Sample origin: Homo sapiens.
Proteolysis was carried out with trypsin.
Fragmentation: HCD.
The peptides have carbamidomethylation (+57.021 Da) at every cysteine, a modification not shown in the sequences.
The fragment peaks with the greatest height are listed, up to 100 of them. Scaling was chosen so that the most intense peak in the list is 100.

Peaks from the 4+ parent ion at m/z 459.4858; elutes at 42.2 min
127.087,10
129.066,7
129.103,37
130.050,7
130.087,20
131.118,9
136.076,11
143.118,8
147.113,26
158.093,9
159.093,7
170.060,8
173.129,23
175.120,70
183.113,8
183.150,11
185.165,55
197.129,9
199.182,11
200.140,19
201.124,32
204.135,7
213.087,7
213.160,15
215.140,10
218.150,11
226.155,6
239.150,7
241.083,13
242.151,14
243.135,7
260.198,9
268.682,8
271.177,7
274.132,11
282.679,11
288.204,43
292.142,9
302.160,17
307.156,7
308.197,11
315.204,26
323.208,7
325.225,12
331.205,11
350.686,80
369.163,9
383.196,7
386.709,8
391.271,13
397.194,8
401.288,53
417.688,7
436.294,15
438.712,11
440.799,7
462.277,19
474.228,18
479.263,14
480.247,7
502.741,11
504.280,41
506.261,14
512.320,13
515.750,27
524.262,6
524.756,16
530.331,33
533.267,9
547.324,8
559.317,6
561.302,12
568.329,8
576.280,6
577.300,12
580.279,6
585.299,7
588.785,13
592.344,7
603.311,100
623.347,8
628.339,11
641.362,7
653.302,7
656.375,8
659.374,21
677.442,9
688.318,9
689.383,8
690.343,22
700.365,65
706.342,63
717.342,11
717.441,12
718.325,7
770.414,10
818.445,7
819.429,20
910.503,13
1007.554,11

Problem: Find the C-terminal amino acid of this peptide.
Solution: It is arginine (R).

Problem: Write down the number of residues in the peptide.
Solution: Number of residues: 15.

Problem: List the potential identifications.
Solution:
  GPHCERPLTQEELLR, probability 99%

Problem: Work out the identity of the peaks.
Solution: 175.120 [y1] | 288.204 [y2] | 401.288 [y3] | 530.331 [y4] | 659.374 [y5] | 292.142 [b3] | 369.163 [b6²⁺] | 417.688 [b7²⁺] | 474.228 [b8²⁺] | 524.756 [b9²⁺] | 588.785 [b10²⁺] | 653.302 [b11²⁺] | 158.093 [y1-NH3] | 271.177 [y2-NH3] | 512.320 [y4-H2O] | 641.362 [y5-H2O] | 770.414 [y6-NH3] | 274.132 [b3-H2O] | 515.750 [b9-H2O²⁺] | 580.279 [b10-NH3²⁺] | 127.087 [a2]
Probable co-eluting peptide: IQKPPLPPTTER (3+, m/z 459.60): 242.151 [b2] | 506.261 [y4] | 603.311 [y5] | 700.365 [y6] | 910.503 [y8] | 1007.554 [y9]